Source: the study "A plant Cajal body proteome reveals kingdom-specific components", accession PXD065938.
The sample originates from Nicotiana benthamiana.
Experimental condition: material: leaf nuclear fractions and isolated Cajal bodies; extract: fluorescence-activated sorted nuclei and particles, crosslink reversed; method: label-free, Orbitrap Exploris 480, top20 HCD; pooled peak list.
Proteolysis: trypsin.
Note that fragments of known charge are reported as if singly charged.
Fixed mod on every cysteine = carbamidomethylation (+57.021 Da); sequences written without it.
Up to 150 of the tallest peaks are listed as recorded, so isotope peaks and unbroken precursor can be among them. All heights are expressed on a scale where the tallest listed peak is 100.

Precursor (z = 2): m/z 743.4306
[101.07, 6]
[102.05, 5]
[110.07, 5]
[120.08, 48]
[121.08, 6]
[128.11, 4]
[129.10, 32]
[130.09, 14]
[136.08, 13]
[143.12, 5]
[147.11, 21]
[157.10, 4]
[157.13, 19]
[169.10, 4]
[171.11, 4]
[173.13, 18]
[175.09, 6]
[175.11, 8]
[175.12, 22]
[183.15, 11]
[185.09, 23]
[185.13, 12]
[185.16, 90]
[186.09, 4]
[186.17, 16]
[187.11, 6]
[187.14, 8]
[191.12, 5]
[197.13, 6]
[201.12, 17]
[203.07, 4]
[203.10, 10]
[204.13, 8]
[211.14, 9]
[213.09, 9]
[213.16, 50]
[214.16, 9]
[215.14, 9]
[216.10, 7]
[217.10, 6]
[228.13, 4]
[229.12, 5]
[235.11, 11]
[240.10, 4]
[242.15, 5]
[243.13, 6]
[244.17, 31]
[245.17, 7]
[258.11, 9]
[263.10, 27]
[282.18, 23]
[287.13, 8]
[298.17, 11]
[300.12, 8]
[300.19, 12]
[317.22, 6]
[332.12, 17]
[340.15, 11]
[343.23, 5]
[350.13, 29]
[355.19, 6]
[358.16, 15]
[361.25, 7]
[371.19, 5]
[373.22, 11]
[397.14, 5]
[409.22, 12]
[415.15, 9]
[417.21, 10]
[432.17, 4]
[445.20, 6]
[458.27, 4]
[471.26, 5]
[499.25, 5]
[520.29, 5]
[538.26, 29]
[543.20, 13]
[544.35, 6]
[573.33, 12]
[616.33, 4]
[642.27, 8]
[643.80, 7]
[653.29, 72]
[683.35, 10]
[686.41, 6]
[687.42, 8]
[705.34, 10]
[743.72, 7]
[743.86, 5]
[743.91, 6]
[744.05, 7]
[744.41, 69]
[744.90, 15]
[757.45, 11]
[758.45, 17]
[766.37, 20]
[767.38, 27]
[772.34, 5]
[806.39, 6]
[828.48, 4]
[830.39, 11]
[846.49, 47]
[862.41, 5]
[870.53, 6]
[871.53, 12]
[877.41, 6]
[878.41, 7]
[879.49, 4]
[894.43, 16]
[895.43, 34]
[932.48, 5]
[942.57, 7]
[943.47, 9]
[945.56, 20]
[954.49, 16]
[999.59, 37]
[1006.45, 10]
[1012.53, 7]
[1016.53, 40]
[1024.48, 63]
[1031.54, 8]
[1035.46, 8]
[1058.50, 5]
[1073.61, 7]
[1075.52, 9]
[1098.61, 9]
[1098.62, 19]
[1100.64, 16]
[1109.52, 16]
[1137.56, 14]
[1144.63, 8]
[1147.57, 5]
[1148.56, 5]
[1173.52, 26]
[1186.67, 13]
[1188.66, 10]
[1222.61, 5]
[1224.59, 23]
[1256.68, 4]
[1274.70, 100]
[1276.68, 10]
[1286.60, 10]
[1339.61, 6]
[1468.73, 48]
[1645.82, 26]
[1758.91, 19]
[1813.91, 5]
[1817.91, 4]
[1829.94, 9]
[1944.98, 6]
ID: IVSSTGALALTEVPK (0.99)
Modified residues: none; Monoisotopic mass: 1484.8450 Da; Precursor error: +1.1 ppm; Intensity explained: 18%; Cleavages seen: 9 of 14; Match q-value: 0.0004; Measured neutral mass: 1484.847 Da; Stretches of unproven order: I1-V2, S4-A7, T11-E12
Ion assignments:
ion	m/z
y1	147.11
y2	244.17
y3	343.23
y5	573.33
y6	686.41
y7	757.45
y8	870.53
y12	1186.67
b2	213.16
b3	300.19
b7	616.33
y1-H2O	129.10
y1-NH3	130.09
y13-NH3	1256.68
b3-H2O	282.18
a2	185.16
imm. E	102.05
a2+i	186.17
b2+i	214.16
y2+i	245.17